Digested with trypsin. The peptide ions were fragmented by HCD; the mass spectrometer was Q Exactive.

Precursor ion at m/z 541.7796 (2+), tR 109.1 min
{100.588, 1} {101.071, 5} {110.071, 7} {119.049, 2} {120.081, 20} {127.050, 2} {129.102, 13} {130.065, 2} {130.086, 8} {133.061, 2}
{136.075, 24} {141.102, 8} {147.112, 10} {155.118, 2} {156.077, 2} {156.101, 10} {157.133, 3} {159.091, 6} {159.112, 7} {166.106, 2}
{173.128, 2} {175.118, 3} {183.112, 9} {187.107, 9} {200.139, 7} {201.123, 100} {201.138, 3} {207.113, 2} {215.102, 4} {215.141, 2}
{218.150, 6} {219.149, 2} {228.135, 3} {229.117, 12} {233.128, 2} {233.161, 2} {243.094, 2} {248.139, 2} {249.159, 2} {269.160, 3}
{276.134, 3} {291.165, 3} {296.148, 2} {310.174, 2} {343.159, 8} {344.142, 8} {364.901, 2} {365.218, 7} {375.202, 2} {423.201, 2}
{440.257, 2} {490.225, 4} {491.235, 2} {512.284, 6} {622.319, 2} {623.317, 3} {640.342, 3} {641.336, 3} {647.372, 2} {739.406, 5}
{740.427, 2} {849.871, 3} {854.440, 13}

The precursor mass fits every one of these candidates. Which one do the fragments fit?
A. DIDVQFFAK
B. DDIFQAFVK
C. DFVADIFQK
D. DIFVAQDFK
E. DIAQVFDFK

A (DIDVQFFAK).

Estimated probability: 0.99
Fragment annotation:
101.07: imm. Q
120.08: imm. F
129.10: y1-H2O
130.09: y1-NH3
147.11: y1
187.11: internal DV-CO
200.14: y2-H2O
201.12: a2
215.10: internal DV
218.15: y2
228.14: internal VQ
229.12: b2
248.14: internal QF-CO
276.13: internal QF
343.16: internal DVQ
344.14: b3
365.22: y3
375.20: internal VQF
423.20: internal QFF
490.23: internal DVQF
512.28: y4
623.32: y5-NH3
640.34: y5
739.41: y6
854.44: y7